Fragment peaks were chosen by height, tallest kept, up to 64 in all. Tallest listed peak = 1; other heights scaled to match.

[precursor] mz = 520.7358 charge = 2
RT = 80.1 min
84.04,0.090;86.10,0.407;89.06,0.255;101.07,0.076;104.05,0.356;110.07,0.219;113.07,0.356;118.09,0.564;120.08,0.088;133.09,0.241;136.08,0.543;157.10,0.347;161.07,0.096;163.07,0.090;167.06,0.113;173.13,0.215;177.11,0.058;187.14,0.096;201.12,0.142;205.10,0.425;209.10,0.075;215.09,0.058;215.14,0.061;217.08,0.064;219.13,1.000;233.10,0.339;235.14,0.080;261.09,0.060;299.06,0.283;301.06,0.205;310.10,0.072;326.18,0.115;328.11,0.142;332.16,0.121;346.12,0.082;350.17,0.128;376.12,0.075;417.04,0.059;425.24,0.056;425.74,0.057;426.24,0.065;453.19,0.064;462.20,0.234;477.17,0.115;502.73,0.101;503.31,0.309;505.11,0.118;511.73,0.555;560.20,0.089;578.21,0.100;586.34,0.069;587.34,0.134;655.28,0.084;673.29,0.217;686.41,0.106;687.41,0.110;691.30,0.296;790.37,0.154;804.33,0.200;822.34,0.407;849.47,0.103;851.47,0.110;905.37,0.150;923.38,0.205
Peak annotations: y1 (118.09); y2 (219.13); y3 (350.17); b2 (233.10); b4 (477.17); b5 (578.21); b6 (691.30); b7 (822.34); b8 (923.38); y2-18 (201.12); y3-18 (332.16); y7-18 (790.37); b2-18 (215.09); b5-18 (560.20); b6-18 (673.29); b7-18 (804.33); b8-18 (905.37); a2 (205.10); parent-18^2 (511.73); TL-28 internal (187.14); TL internal (215.14); DT internal (217.08); ME internal (261.09); EDT-18 internal (328.11); EDT internal (346.12); MED internal (376.12); imm(E-18) (84.04); imm(L/I) (86.10); imm(M) (104.05)
Sequence: TMEDTLMTV (confident, 99%)
Chemical formula: C42H73N9O17S2; Precursor mass error: +0.4 ppm; Bonds covered: 6 of 8; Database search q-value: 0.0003; From protein: Arfaptin-2 (ARFIP2, P53365); Position in protein: 217-225; Species: Homo sapiens; Precursor neutral mass: 1039.457 Da

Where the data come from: The analysed material came from Homo sapiens. Keep in mind that nobody digested this sample with a protease before measuring it. MS2 spectra: HCD, acquired on Orbitrap Fusion.